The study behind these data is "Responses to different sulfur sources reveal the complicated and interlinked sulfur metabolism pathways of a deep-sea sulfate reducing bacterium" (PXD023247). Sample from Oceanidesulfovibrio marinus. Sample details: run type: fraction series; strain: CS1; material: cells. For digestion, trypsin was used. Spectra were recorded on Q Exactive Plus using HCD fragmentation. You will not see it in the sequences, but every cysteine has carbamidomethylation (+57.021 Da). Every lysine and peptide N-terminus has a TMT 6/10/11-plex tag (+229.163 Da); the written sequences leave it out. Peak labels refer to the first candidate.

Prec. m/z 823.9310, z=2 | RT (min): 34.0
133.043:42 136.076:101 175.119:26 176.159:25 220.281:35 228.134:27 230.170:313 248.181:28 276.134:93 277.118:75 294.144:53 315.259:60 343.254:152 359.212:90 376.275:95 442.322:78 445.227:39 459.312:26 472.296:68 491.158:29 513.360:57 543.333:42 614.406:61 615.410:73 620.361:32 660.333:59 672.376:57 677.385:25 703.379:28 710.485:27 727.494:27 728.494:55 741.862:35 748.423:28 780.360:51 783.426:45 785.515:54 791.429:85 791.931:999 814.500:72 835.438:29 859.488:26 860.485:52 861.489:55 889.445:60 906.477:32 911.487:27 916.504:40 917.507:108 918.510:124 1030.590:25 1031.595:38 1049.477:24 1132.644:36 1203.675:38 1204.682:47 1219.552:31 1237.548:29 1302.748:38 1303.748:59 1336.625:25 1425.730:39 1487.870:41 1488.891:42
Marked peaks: y1 +K = 376.28 | b1 +E = 359.21 | b2 +L = 472.30 | b3 +A = 543.33 | b4 +E = 672.38 | b5 +Y = 835.44 | b6 +A = 906.48 | y4-64 = 677.39 | y5-64 = 748.42 | y6-64 = 911.49 | p-64^2+ = 791.93 | imm Y = 136.08 | cleaved tag = 230.17
Plausible peptides:
* ELAEYASM(ox)MK | 55%
* ELAEYASMM(ox)K | 35%
From protein: PpiC domain-containing protein (DQK91_06705, A0A6P1ZII6); Organism: Oceanidesulfovibrio marinus; Measured neutral mass: 1645.847 Da